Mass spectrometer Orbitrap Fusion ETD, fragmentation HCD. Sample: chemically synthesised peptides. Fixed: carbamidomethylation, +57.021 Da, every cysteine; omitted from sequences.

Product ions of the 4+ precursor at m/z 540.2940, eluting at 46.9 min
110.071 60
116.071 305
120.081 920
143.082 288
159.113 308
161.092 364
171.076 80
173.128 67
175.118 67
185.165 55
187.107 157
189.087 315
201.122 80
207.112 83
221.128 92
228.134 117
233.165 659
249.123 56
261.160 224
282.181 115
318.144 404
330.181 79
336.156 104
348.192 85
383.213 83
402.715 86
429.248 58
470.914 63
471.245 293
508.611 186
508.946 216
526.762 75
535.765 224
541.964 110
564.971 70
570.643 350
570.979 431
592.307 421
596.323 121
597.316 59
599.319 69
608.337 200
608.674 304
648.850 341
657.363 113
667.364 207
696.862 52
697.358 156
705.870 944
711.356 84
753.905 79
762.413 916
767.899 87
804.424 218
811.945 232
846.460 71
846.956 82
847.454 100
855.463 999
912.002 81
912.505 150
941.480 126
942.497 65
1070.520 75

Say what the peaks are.
175.118 [y1], 383.213 [y3], 596.323 [y5], 667.364 [y6], 804.424 [y7], 402.715 [y7^2+], 941.480 [y8], 471.245 [y8^2+], 1070.520 [y9], 535.765 [y9^2+], 592.307 [y10^2+], 648.850 [y11^2+], 705.870 [y12^2+], 470.914 [y12^3+], 762.413 [y13^2+], 508.611 [y13^3+], 811.945 [y14^2+], 855.463 [y15^2+], 570.643 [y15^3+], 912.002 [y16^2+], 608.337 [y16^3+], 657.363 [y17^3+], 189.087 [b2], 336.156 [b3], 526.762 [y9-18^2+], 696.862 [y12-18^2+], 697.358 [y12-17^2+], 753.905 [y13-17^2+], 846.460 [y15-18^2+], 846.956 [y15-17^2+], 171.076 [b2-18], 318.144 [b3-18], 161.092 [a2], 159.113 [internal-SV-28], 173.128 [internal-LS-28], 187.107 [internal-SV], 201.122 [internal-LS], 221.128 [internal-TF-28], 228.134 [internal-IN], 233.165 [internal-FL-28], 249.123 [internal-TF], 261.160 [internal-FL], 330.181 [internal-FLS-18], 348.192 [internal-FLS], 110.071 [imm. H], 120.081 [imm. F], 508.946 [y13^3+ iso1], 570.979 [y15^3+ iso1], 608.674 [y16^3+ iso1], 847.454 [y15-17^2+ iso1], 912.505 [y16^2+ iso1], 942.497 [y8 iso1]

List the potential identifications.
STFLSVINLLEHHANVHAR (0.99)

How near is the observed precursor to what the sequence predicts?
The theoretical m/z is 540.2934, which gives an error of +1.2 ppm.

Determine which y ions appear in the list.
y1, y3, y5, y6, y7, y8, y9, y10, y11, y12, y13, y14, y15, y16 and y17.